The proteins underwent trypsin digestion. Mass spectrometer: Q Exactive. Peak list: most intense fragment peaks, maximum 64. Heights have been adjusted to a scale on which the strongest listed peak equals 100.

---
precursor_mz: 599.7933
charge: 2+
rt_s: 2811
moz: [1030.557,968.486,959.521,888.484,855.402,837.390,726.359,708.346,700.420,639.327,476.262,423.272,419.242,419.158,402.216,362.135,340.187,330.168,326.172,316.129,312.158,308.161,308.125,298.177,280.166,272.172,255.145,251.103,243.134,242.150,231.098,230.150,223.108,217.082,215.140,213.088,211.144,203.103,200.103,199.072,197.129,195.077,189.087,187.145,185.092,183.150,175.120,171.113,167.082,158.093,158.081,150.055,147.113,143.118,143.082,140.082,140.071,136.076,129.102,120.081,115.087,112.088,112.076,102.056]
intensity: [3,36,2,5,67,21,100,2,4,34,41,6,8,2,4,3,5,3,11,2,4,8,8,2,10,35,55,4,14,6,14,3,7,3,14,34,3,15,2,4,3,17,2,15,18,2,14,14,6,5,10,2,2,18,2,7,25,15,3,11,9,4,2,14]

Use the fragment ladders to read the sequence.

The neutral mass is 1197.572 Da for the 2+ precursor at m/z 599.7933.

The y ladder begins at 19.018 (water plus a proton) and is read from the C-terminus:
y1 175.120: +156.102 = R
y2 272.172: +97.052 = P
y3 419.242: +147.070 = F
y4 476.262: +57.020 = G
y5 639.327: +163.065 = Y
y6 726.359: +87.032 = S
y7 855.402: +129.043 = E
y8 968.486: +113.084 = L/I
From the last y ion up to MH+: 230.09 = a gap that fits E + T, or M + V (order open)

These steps get as far as {230.09}LESYGFPR, leaving the gaps open. L = Leu or Ile.

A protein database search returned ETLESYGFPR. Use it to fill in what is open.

The gap of 230.09 is ET, calculated 230.090.
Calculated mass 1197.567 Da; observed 1197.572 Da.

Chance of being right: 0.99
Interpreted peaks: 726.359 y6 | 855.402 y7 | 255.145 y2-NH3 | 476.262 y4 | 968.486 y8 | 272.172 y2 | 639.327 y5 | 213.088 b2-H2O | 837.390 y7-H2O | 203.103 a2 | 187.145 int TL-CO | 136.076 imm(Y) | 102.056 a1 | 215.140 int TL | 231.098 b2 | 175.120 y1 | 243.134 int LE | 120.081 imm(F) | 326.172 b3-H2O | 419.242 y3 | 308.125 int SYG | 223.108 int SY-CO | 158.093 y1-NH3 | 199.072 int ES-H2O | 312.158 int LES-H2O | 251.103 int SY | 402.216 y3-NH3 | 112.088 imm(R-NH3) | 217.082 int ES | 197.129 int TL-H2O | 330.168 int LES | 708.346 y6-H2O | 189.087 int ES-CO